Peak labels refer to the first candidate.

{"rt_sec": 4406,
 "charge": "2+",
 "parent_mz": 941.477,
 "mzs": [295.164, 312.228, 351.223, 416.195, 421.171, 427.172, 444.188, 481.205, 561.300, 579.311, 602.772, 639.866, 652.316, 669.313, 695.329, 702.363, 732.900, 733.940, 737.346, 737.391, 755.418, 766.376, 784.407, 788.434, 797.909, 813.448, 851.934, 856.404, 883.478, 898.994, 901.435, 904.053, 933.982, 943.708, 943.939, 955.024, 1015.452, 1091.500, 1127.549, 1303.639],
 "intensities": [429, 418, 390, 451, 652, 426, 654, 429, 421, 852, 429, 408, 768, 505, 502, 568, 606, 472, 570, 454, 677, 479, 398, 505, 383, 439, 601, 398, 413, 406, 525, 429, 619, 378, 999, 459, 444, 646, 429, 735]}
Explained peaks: 295.164 is y2; 579.311 is y5; 1127.549 is y9; 312.228 is b3; 755.418 is b7; 883.478 is b8; 1303.639 is b11; 737.391 is b7-H2O; 421.171 is internal QEY
Top hit: VVLPC[+57.0215]SVQEYQVGQLY
Probability: 0.65
Runners-up: something else, 0.35

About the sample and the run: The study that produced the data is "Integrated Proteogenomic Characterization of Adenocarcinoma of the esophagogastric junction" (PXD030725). Material from Homo sapiens was analysed. Conditions of this sample: material: esophagogastric junction tissue. Proteins were subjected to digestion with trypsin. Mass spectrometer used: autoflex.